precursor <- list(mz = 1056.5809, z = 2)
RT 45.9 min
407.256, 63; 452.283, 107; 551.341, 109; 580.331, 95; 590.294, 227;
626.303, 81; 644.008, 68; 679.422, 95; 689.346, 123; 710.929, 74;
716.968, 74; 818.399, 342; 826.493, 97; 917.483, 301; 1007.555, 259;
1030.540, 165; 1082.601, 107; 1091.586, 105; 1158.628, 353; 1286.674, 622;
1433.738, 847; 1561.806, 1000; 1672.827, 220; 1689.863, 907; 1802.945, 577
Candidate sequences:
- VPLLQQFQQLVEVQESAR (secure, 99%)
PTMs: none
Elemental formula: C94H154N26O29
Precursor error: +4.6 ppm
Explained intensity: 85%
Neutral mass: 2111.147 Da
Peak identities: 590.294 y5, 679.422 b6, 689.346 y6, 818.399 y7, 826.493 b7, 917.483 y8, 1030.540 y9, 1082.601 b9, 1158.628 y10, 1286.674 y11, 1433.738 y12, 1561.806 y13, 1672.827 y14-17, 1689.863 y14, 1802.945 y15

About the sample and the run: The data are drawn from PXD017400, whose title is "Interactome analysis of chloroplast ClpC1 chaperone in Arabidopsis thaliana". Sample origin: Arabidopsis thaliana. Recorded for this sample: material: rosette leaf, StrepTactin affinity eluate. Cleaved with trypsin. Instrument = Q Exactive.